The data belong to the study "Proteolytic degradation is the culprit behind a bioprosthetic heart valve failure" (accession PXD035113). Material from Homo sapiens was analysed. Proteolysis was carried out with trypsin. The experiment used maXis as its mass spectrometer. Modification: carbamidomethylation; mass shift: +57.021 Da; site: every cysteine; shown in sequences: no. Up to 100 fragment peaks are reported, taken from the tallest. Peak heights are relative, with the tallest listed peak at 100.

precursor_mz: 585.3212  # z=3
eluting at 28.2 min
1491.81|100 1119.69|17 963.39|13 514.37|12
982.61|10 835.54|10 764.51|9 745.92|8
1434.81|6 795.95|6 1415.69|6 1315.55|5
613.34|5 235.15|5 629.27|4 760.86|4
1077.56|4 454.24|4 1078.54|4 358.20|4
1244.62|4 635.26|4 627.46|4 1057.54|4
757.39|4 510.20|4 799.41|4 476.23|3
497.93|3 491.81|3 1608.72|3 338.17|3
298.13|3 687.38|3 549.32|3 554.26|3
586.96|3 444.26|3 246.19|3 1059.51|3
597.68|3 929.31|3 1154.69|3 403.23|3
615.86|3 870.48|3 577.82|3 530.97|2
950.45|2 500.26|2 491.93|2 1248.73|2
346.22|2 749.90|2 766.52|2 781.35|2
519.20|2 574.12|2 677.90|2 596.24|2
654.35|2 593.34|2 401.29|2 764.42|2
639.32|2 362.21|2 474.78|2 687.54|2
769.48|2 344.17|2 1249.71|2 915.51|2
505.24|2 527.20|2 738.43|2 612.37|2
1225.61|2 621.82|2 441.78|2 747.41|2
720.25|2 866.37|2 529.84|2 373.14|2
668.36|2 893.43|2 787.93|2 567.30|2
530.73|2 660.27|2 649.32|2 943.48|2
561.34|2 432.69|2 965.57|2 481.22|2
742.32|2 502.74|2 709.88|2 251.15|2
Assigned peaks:
ion	m/z
y3 +ILR	401.29
y4 +L	514.37
y5 +L	627.46
y6 +H	764.51
y7 +A	835.54
y8 +F	982.61
y8 2+	491.81
y9 +H	1119.69
y10 +E	1248.73
y13 2+ +GGQ	745.92
b5	505.24
y10-H2O 2+	615.86
a2	235.15
Call: YVGGQEHFAHLLILR selected as M+1
ID confidence: 0.80
Could also be: YVGGQ[Deamidated]EHFAHLLILR 0.05; none of these 0.15
Taxon: Homo sapiens | Observed mass: 1752.942 Da (M+1 peak)